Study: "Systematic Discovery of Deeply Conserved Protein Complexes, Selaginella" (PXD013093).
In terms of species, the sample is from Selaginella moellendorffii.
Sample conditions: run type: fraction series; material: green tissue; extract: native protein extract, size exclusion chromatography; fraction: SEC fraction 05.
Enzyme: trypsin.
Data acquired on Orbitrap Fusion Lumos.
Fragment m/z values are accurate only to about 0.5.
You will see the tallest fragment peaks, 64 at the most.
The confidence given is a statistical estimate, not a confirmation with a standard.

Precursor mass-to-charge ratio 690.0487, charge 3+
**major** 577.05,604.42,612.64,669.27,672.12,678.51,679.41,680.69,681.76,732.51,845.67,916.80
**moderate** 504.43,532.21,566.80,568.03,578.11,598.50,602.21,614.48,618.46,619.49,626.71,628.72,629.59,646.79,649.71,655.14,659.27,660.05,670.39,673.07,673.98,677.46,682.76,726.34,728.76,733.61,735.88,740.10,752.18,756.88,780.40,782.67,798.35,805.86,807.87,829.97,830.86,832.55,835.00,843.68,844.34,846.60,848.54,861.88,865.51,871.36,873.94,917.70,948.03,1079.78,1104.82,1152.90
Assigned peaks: 504.43: y4, 577.05: b10++, 604.42: y10++, 612.64: b11++, 618.46: y5, 669.27: b12++, 726.34: b13++, 732.51: y6, 733.61: y6 isotope, 843.68: y15++ or b8-H2O, 845.67: y7, 846.60: y7 isotope, 916.80: y8, 917.70: y8 isotope, 1152.90: b10
Ranking:
1. LLRPNGPIYQAINNDTLR (high, 90%)
Modified residues: none | Calculated mass: 2067.1225 Da | Precursor error: +0.8 ppm | Share of listed intensity explained: 34% | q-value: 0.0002 | Stretches of unproven order: L1-I8, Y9-Q10, D15-R18